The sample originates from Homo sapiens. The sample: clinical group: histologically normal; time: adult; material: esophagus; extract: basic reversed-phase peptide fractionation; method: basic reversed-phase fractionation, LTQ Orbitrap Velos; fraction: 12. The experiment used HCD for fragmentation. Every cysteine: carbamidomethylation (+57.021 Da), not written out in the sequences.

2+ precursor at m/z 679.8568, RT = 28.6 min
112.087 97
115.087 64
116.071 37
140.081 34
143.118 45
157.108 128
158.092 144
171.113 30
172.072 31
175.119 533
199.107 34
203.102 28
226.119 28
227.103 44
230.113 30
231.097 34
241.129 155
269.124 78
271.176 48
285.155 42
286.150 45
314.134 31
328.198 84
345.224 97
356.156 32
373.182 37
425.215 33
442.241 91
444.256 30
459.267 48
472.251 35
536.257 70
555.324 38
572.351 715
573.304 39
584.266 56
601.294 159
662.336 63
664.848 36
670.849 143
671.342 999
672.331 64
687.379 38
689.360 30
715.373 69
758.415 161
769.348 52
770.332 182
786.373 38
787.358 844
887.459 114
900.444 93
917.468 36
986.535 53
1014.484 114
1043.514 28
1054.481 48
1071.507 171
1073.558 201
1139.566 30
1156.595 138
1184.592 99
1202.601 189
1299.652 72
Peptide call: RQ[+0.9840]SVEADINGLR
Reliability: 0.99
Alternative assignments: none
Molecular formula: C55H95N19O21
Theoretical neutral mass: 1357.6950 Da
Precursor mass error: +3.0 ppm
Share of listed intensity explained: 87%
Bond coverage: 11 of 11
Observed mass: 1357.699 Da
Explained peaks: 112.087 immonium R-NH3, 143.118 int(GL-CO), 157.108 y1-H2O, 158.092 y1-NH3, 171.113 int(GL), 172.072 int(NG), 175.119 y1, 269.124 b2-NH3, 271.176 y2-NH3, 285.155 int(ING), 286.150 b2, 328.198 y3-NH3, 345.224 y3, 356.156 b3-NH3, 373.182 b3, 442.241 y4-NH3, 444.256 a4, 459.267 y4, 472.251 b4, 536.257 b10++, 555.324 y5-NH3, 572.351 y5, 584.266 b5-NH3, 601.294 b5, 670.849 prec-H2O++, 671.342 prec-NH3++, 672.331 b6, 687.379 y6, 758.415 y7, 769.348 b7-H2O, 770.332 b7-NH3, 787.358 b7, 887.459 y8, 900.444 b8, 986.535 y9, 1014.484 b9, 1043.514 a10, 1054.481 b10-NH3, 1071.507 b10, 1073.558 y10, 1156.595 a11, 1184.592 b11, 1202.601 y11